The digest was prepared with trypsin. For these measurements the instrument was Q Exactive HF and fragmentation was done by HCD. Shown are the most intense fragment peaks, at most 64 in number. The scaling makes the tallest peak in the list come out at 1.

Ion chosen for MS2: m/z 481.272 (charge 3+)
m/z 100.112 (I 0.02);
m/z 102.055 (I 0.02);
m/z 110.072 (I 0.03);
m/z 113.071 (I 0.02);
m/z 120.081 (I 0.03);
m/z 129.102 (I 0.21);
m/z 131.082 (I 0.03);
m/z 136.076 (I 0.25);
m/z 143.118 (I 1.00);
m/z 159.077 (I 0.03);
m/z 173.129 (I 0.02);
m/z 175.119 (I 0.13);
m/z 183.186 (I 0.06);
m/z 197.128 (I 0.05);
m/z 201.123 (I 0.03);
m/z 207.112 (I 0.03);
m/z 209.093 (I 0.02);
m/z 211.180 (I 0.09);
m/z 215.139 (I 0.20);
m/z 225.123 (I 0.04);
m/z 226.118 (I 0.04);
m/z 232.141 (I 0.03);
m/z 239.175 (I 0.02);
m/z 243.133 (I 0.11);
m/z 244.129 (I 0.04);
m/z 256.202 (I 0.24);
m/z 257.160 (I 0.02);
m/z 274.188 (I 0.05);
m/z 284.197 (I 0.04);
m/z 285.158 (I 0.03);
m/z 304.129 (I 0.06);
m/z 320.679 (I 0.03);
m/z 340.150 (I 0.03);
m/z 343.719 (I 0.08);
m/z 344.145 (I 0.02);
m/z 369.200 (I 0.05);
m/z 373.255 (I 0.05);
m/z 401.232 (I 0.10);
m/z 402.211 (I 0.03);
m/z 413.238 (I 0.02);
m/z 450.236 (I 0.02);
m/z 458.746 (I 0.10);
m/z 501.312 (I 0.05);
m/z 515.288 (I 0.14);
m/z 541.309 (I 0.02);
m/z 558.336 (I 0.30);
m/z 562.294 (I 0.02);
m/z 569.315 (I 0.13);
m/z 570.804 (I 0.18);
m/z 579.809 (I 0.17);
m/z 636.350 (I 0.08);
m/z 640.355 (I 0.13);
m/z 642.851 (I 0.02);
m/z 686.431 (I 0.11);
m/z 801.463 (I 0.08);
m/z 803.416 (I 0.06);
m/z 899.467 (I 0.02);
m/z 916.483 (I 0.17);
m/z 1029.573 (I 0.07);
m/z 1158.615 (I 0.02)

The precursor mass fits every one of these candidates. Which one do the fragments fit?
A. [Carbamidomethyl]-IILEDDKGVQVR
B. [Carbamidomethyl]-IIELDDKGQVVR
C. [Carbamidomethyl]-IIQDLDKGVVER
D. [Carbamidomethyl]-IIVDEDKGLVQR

[Carbamidomethyl]-IIELDDKGQVVR, listed as B.

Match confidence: fairly high, 85%
Labelled peaks:
143.12 a1
558.34 y5
256.20 a2
215.14 int IE-CO
570.80 y10-H2O++
579.81 y10++
916.48 y8
515.29 y9++
175.12 y1
243.13 int IE
686.43 y6
458.75 y8++
401.23 y7++
801.46 y7
343.72 y6++
636.35 y11++
1029.57 y9
274.19 y2
373.26 y3
501.31 y4
225.12 int IE-H2O
284.20 b2
244.13 int DK
285.16 int GQV
102.06 E immonium
899.47 y8-NH3
257.16 y2-NH3
344.15 int LDD
413.24 b3
1158.62 y10
450.24 y8-NH3++
541.31 y5-NH3